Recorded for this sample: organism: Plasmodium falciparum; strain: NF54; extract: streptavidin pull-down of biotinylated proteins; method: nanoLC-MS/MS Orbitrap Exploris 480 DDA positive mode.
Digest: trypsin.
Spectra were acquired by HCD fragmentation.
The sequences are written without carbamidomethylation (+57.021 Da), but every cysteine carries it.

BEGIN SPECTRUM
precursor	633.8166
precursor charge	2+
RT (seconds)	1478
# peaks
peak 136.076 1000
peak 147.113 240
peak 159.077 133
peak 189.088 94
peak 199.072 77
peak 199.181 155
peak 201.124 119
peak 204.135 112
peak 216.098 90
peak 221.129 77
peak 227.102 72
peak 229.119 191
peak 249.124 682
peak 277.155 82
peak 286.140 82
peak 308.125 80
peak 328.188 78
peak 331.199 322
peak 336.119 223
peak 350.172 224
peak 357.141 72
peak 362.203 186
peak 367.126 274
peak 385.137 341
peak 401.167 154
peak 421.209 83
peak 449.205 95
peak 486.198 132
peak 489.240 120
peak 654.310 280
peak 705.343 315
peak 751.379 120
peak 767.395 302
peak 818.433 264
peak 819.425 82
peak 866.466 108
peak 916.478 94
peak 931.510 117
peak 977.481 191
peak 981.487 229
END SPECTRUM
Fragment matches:
imm Y 136.076
y1 147.113
b3 286.140
internal IDV 328.188
y3 362.203
b4 401.167
y5 654.310
y6 767.395
y7 866.466
y8 981.487
Top hit: GDIDVIYESQK, 0.99
PTMs: none; Theoretical neutral mass: 1265.6139 Da; Bond coverage: 6 of 10; Observed mass: 1265.619 Da; Order taken from the database: G1-I3, Y7-E8, S9-Q10